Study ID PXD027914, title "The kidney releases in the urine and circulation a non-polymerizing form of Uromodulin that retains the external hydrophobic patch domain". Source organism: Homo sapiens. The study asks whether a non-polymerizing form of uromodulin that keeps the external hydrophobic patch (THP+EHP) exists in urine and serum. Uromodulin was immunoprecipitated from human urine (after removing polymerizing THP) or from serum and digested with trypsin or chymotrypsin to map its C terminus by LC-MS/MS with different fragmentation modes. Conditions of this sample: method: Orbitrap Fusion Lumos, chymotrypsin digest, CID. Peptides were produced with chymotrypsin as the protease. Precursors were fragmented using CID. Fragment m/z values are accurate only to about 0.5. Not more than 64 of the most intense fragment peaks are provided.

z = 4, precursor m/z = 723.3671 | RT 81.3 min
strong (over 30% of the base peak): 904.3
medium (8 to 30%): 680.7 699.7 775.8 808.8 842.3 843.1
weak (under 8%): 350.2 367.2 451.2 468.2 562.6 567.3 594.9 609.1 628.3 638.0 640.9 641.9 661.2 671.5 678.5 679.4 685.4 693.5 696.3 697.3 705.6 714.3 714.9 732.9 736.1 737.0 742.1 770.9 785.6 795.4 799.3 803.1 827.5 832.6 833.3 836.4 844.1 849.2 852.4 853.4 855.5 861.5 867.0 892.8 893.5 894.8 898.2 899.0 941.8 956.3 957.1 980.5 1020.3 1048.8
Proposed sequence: VDPRHRQGPVNLLSDPEQGVEVTGQY (prob. 99%)
Modified residues: none
Elemental formula: C124H196N38O42
Calculated monoisotopic mass: 2889.4369 Da
Error: +0.8 ppm
Intensity explained: 72%
Bond coverage: 8 of 25
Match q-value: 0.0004
Source protein: Inter-alpha-trypsin inhibitor heavy chain H4 (ITIH4, Q14624)
Residues: 748-773
Measured neutral mass: 2889.439 Da
Cleavage: one end was not made by the enzyme
Peak labels: 567.3 -> y5+ | 696.3 -> y6+ +E | 852.4 -> y8+ +GV | 843.1 -> b15++ | 956.3 -> b17++ +PE | 680.7 -> b18+++ +Q | 1048.8 -> b19++ +G | 699.7 -> b19+++ | 775.8 -> b21+++ +VE | 842.3 -> b23+++ +VT | 904.3 -> b25+++ +GQ | 678.5 -> y6-H2O+ | 808.8 -> b22+++ or y22+++ | 679.4 -> y6-H2O+ M+1 | 697.3 -> y6+ M+1 | 853.4 -> y8+ M+1